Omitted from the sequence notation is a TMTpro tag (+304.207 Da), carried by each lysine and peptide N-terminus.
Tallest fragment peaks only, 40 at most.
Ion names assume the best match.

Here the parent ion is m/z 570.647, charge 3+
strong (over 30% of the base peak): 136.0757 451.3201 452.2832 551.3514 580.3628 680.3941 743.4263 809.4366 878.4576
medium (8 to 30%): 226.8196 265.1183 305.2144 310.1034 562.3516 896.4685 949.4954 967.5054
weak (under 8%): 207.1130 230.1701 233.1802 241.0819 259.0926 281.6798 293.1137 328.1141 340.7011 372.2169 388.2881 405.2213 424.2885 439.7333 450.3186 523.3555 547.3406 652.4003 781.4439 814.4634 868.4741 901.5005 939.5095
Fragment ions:
451.32	y1
580.36	y2
743.43	y3
372.22	y3^2
814.46	y4
901.50	y5
452.28	b1
551.35	b2
680.39	b3
809.44	b4
896.47	b5
967.51	b6
562.35	y2-H2O
281.68	y2-H2O^2
878.46	b5-H2O
949.50	b6-H2O
424.29	a1
523.36	a2
652.40	a3
781.44	a4
868.47	a5
939.51	a6
241.08	internal-EE-H2O
259.09	internal-EE
265.12	internal-YE-CO
293.11	internal-YE
136.08	Y immonium
305.21	tag ion
Best match: FVEESAYEK (confidence 99%)
Modifications: only the fixed ones
Molecular formula: C66[13C]14H122N12[15N]4O24
Matched intensity: 91%
Cleavages seen: 8 of 8
Protein: Histidine--tRNA ligase (hisS, P60913)
Position in protein: 24-32
Species: Bdellovibrio bacteriovorus
Observed mass: 1708.919 Da

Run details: Taxonomy: Bdellovibrio bacteriovorus HD100. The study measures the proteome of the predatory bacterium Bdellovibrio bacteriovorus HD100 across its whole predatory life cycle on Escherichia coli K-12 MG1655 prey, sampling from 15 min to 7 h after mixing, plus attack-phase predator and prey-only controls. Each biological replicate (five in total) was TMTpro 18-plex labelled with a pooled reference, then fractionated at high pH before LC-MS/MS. Experimental condition: strain: HD100 and K-12 MG1655; material: cell pellet; genotype: wild type; medium: Ca/HEPES buffer. Protease for the digest: trypsin. Source instrument: Orbitrap Fusion Lumos.